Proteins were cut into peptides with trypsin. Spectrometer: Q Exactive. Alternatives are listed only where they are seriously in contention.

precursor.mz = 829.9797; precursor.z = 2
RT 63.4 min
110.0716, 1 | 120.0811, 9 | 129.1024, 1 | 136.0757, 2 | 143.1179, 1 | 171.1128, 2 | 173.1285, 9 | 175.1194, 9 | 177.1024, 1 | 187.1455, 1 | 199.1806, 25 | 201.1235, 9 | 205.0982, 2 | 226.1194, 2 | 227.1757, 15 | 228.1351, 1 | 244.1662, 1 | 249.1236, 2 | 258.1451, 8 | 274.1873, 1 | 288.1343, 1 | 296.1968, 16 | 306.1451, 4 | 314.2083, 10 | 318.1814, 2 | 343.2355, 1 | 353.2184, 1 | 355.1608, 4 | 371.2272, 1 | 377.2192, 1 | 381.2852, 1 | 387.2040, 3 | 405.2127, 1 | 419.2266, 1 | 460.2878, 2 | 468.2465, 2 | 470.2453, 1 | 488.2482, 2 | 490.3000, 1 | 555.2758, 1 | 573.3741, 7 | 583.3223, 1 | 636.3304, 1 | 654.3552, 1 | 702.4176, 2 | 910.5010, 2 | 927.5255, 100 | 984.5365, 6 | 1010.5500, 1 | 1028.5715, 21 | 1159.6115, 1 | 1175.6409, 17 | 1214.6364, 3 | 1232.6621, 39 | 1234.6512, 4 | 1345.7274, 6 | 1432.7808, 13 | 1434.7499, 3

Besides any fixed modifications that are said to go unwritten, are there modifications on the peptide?
Modifications to report: none.

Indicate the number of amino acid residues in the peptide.
16 residues.

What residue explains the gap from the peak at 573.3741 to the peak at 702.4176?
It works out to 129.0435, which fits glutamate (E) (residue mass 129.0426).

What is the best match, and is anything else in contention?
  LISLGFTPGAELSVVR [almost certain, 99%]

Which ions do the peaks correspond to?
immonium F = 120.0811; LG-CO internal = 143.1179; LG internal = 171.1128; IS-CO internal = 173.1285; y1 = 175.1194; GF-CO internal = 177.1024; a2 = 199.1806; IS internal = 201.1235; GF internal = 205.0982; PGA internal = 226.1194; b2 = 227.1757; FT internal = 249.1236; SLG internal = 258.1451; y2 = 274.1873; GFT-H2O internal = 288.1343; b3-H2O = 296.1968; GFT internal = 306.1451; b3 = 314.2083; LGF internal = 318.1814; PGAE internal = 355.1608; ISLG internal = 371.2272; SLGF internal = 405.2127; LGFT internal = 419.2266; y4 = 460.2878; PGAEL internal = 468.2465; PGAELS internal = 555.2758; y5 = 573.3741; y6 = 702.4176; y9-NH3 = 910.5010; y9 = 927.5255; y10 = 1028.5715; y11 = 1175.6409; y12 = 1232.6621; y14 = 1432.7808

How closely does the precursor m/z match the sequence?
Computed m/z 829.9774, giving +2.7 ppm error.

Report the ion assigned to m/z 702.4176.
mz=702.4176; ion=y6; description=the last 6 residues (ELSVVR), charge 1+